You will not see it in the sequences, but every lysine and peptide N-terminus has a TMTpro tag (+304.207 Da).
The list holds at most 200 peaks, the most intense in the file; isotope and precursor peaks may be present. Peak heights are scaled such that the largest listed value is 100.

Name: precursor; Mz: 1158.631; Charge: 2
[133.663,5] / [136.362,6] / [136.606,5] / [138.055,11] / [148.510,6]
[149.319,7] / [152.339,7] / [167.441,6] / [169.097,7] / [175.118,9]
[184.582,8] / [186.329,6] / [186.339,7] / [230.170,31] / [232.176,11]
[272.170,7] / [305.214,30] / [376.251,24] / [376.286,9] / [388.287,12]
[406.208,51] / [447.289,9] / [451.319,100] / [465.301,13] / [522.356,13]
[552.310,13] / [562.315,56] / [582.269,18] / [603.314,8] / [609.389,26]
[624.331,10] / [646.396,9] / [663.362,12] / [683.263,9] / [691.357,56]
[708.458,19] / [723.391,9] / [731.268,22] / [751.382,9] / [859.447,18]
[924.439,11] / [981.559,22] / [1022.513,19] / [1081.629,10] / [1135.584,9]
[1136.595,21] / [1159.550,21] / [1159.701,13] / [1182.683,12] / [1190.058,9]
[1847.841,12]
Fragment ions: y1 +K (451.319), y2 +A (522.356), y3 +S (609.389), y4 +V (708.458), y7 +GTD (981.559), b1 +A (376.251), b2 +A (447.289), b3 +D (562.315), b4 +E (691.357), b6 +PA (859.447), b7 +Y (1022.513), a4 (663.362), internal PA (169.097), whole tag (305.214)
Candidate: AADEPAYLTVGTDVSAK [0.99]
Chemical formula: C90[13C]14H168N20[15N]4O34
Explained intensity: 48%
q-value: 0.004
Neutral mass: 2315.247 Da

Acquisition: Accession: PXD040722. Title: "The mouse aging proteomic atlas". organism=Mus musculus. Proteolysis: trypsin. For these measurements the instrument was Orbitrap Fusion Lumos.